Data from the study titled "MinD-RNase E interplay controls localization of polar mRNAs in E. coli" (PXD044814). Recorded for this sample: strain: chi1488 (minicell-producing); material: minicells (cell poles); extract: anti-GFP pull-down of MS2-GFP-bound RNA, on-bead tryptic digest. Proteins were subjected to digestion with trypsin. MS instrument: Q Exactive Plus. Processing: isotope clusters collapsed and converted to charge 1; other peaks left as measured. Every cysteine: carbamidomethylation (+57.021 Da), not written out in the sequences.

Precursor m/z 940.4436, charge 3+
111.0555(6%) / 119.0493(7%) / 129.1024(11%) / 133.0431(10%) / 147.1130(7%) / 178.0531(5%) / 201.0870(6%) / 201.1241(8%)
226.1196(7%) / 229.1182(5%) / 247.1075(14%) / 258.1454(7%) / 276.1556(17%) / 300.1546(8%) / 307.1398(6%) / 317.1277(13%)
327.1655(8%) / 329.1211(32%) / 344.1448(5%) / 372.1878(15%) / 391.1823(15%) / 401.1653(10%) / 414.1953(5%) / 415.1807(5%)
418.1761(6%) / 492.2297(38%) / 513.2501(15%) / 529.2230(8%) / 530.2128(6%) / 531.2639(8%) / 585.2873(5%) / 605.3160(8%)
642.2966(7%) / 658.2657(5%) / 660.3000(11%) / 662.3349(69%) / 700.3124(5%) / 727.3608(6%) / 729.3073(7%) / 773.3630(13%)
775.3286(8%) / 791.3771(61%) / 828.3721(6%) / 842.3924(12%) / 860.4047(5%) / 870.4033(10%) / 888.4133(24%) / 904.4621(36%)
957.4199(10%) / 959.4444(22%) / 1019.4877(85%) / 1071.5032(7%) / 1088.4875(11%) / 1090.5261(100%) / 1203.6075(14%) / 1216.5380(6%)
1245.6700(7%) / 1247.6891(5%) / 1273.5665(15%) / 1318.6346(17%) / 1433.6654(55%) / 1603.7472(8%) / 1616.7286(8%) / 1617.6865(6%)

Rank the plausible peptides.
GVCTLEDLAEQGIDDLADIEGLTDEK
P(correct): 0.99
Close rivals: none

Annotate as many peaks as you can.
ion	m/z
y10	1090.5261
y9	1019.4877
y6	662.3349
y7	791.3771
y13	1433.6654
y4	492.2297
y8	904.4621
b8	888.4133
b9	959.4444
y2	276.1556
y12	1318.6346
y3	391.1823
b12	1273.5665
b5-H2O	513.2501
y11	1203.6075
y7-H2O	773.3630
b3	317.1277
a2	129.1024
b6	660.3000
b10	1088.4875
b8-H2O	870.4033
Imm-C(cam)	133.0431
int. GIDD	401.1653
y5	605.3160
b5	531.2639
b7	775.3286
int. DL-CO	201.1241
int. DLA	300.1546
y20-H2O 2+	1071.5032
y2-H2O	258.1454
y1	147.1130
b6-H2O	642.2966
int. AE	201.0870
b4	418.1761
int. DL	229.1182
int. IDD	344.1448
int. DDLA	415.1807
int. QGID	414.1953

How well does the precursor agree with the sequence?
Error +0.8 ppm vs. calculated m/z 940.4428.